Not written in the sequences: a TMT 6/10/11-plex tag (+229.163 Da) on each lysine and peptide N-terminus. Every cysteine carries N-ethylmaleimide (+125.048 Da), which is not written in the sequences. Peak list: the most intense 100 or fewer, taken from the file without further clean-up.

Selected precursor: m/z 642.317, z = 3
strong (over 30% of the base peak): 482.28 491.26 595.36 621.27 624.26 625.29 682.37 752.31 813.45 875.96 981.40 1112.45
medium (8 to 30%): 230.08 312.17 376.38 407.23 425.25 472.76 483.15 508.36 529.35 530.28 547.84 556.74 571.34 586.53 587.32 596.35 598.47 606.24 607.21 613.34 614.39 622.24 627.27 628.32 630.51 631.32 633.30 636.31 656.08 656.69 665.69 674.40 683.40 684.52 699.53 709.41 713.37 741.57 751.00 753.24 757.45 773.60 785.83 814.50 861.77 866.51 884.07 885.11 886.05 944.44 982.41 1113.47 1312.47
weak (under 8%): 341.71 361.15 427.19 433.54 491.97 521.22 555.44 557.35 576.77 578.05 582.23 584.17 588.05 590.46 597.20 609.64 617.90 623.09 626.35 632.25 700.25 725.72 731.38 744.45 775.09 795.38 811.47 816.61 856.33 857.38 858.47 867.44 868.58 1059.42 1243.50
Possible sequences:
* YDLMNDMMSLGIHR [confident, 99%]
PTMs: only the fixed ones; Chemical formula: C79[13C]4H134N21[15N]O24S3; Source protein: 2-methoxy-6-polyprenyl-1,4-benzoquinol methylase, mitochondrial (Coq5, Q9CXI0); Species: Mus musculus; Precursor neutral mass: 1923.929 Da
Ions assigned: {"312.17": "y_2", "425.25": "y_3", "482.28": "y_4", "595.36": "y_5", "682.37": "y_6", "341.71": "y_6^2+", "813.45": "y_7", "944.44": "y_8", "472.76": "y_8^2+", "1059.42": "y_9", "587.32": "y_10^2+", "709.41": "y_12^2+", "508.36": "b_2", "621.27": "b_3", "752.31": "b_4", "866.51": "b_5", "981.40": "b_6", "491.26": "b_6^2+", "1112.45": "b_7", "556.74": "b_7^2+", "1243.50": "b_8", "665.69": "b_9^2+", "751.00": "b_11^2+", "875.96": "b_13^2+", "795.38": "y_7-18", "521.22": "y_9-18^2+", "700.25": "y_12-18^2+", "547.84": "b_7-18^2+", "613.34": "b_8-18^2+", "1312.47": "b_9-18", "713.37": "b_10-18^2+", "407.23": "y_7^2+ or y_3-18", "636.31": "prec-18^3+", "483.15": "y_4 M+1", "596.35": "y_5 M+1", "683.40": "y_6 M+1", "753.24": "b_4 M+1", "814.50": "y_7 M+1", "867.44": "b_5 M+1", "982.41": "b_6 M+1", "1113.47": "b_7 M+1"}

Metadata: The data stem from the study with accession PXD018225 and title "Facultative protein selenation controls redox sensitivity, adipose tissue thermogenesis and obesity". The material is from Mus musculus. Digestion protease: trypsin. Instrument and fragmentation method: LTQ Orbitrap Velos, CID. Expect fragment mass errors of up to 0.5 m/z.